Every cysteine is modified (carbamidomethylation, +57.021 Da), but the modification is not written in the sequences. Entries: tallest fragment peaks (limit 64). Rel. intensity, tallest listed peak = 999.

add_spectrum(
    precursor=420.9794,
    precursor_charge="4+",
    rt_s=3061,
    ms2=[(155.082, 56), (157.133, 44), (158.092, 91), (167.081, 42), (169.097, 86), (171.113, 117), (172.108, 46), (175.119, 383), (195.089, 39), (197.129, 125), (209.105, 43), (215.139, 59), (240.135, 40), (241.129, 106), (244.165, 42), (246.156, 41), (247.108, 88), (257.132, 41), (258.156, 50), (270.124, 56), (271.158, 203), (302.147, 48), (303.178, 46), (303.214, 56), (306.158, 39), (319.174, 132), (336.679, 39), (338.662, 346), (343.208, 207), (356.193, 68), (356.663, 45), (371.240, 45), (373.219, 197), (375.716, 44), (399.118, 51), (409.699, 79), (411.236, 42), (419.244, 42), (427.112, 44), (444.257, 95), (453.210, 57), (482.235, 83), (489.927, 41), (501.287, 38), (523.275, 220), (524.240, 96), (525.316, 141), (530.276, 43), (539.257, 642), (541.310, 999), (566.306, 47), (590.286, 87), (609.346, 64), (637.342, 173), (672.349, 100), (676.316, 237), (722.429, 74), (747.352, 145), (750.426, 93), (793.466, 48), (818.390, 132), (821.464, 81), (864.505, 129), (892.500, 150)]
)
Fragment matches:
175.119  y1 +R
319.174  y3 +SG
482.235  y4 +Y
539.257  y5 +G
676.316  y6 +H
338.662  y6++
747.352  y7 +A
818.390  y8 +A
409.699  y8++
530.276  y11++ +GAL
523.275  y16+++
215.139  b2 +IT
371.240  b3 +R
525.316  b5 +PG
750.426  b8 +PGA
375.716  b8++
158.092  y1-NH3
302.147  y3-NH3
197.129  b2-H2O
722.429  a8
155.082  int. PG
195.089  int. HG
209.105  int. AH
258.156  int. TR
Peptide candidates:
  ITRPGPGALAAHGYSGR, 0.99
Chemical formula: C73H117N25O21
Calculated mass: 1679.8856 Da
Precursor mass error: +1.7 ppm
Species: Ruegeria pomeroyi
Order not shown by the fragments: P4-G5, G7-A8, S15-G16

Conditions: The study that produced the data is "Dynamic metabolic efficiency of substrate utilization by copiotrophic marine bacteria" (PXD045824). Species in the dataset: Alteromonas macleodii and Ruegeria pomeroyi DSS-3. Recorded for this sample: strain: DSS-3; material: cells; medium: glucose + acetate. The peptides result from digestion with trypsin. Spectra from Orbitrap Fusion.